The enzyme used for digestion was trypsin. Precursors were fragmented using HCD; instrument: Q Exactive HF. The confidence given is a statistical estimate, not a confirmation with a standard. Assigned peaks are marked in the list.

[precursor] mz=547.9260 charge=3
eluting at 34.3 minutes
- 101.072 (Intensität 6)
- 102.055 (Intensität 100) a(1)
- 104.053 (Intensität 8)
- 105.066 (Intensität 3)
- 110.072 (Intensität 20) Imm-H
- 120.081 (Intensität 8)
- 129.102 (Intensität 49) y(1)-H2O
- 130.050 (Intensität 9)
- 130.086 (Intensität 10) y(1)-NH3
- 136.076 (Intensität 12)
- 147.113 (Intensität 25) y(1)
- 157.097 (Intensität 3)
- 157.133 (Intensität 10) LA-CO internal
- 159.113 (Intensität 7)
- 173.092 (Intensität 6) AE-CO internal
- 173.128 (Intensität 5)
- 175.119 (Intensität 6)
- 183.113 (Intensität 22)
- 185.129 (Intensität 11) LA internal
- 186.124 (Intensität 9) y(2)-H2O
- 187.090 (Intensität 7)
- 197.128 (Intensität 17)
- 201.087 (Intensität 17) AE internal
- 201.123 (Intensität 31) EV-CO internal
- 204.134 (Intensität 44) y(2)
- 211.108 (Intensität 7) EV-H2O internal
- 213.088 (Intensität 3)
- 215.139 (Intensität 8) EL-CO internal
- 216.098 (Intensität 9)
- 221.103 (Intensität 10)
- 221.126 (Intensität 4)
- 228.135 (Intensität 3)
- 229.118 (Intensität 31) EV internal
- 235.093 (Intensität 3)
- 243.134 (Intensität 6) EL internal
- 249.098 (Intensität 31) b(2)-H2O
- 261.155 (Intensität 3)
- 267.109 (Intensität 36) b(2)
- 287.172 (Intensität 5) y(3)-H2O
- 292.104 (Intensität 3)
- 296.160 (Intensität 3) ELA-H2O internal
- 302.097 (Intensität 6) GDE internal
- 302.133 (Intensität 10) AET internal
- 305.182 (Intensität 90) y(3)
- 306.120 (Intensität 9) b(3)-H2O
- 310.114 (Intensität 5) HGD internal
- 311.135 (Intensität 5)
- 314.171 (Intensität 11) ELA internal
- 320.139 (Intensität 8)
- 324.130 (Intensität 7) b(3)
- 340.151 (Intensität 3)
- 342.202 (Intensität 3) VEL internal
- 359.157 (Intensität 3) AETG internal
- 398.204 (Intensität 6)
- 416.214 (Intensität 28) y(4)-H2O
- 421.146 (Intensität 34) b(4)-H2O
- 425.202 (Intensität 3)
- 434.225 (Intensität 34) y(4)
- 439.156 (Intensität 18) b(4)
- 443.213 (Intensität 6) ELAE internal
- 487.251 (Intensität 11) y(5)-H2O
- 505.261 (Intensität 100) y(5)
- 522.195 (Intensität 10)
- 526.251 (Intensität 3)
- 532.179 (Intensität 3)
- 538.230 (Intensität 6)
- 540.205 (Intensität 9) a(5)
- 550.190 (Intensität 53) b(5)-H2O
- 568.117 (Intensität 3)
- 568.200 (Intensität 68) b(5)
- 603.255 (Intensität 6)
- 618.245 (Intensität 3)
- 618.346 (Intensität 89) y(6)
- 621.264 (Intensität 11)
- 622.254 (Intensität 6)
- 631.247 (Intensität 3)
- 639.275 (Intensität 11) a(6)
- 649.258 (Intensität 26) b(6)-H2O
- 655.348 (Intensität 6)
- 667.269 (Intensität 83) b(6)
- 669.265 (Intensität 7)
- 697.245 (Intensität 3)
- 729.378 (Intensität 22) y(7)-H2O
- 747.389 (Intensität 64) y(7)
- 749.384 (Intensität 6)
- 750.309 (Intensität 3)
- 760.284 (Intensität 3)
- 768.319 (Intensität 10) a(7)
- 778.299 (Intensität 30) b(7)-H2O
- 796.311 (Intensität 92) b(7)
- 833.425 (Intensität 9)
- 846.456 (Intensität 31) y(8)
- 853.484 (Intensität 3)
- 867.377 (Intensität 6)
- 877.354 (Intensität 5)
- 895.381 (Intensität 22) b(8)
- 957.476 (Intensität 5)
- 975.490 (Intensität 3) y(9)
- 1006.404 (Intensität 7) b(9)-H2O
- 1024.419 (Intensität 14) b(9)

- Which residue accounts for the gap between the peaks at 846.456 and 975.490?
  The separation is 129.034, consistent with glutamate (E) at residue mass 129.043.

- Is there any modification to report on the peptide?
  No modification to report.

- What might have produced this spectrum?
  EHGDEVEVELAETGK [very high]

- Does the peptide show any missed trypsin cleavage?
  No missed cleavages.